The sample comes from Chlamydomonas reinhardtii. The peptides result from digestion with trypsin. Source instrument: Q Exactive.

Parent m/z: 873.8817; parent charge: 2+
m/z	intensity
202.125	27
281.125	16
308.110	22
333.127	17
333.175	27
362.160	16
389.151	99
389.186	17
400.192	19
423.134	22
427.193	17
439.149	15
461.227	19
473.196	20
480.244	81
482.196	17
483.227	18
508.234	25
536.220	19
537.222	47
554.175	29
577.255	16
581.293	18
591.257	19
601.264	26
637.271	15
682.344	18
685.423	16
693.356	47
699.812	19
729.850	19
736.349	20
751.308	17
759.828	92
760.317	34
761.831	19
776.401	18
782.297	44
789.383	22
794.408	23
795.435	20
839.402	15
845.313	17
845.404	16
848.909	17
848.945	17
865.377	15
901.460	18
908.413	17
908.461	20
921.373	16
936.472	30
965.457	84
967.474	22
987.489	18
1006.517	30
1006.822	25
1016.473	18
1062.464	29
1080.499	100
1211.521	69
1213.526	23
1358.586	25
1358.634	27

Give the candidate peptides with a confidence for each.
IDC(cam)FMDGNTNVFGEK (confidence 0.99)

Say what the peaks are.
m/z 333.175: y3
m/z 480.244: y4
m/z 693.356: y6
m/z 794.408: y7
m/z 908.461: y8
m/z 965.457: y9
m/z 1080.499: y10
m/z 1211.521: y11
m/z 1358.586: y12
m/z 759.828: y13 2+
m/z 389.151: b3
m/z 536.220: b4
m/z 782.297: b6
m/z 776.401: y7-H2O
m/z 389.186: y7-NH3 2+
m/z 1062.464: y10-H2O
m/z 751.308: y13-NH3 2+
m/z 865.377: precursor-NH3 2+
m/z 308.110: int(C(cam)F)
m/z 423.134: int(DC(cam)F)
m/z 439.149: int(C(cam)FM)
m/z 554.175: int(DC(cam)FM)

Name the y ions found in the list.
y3, y4, y6, y7, y8, y9, y10, y11, y12 and y13.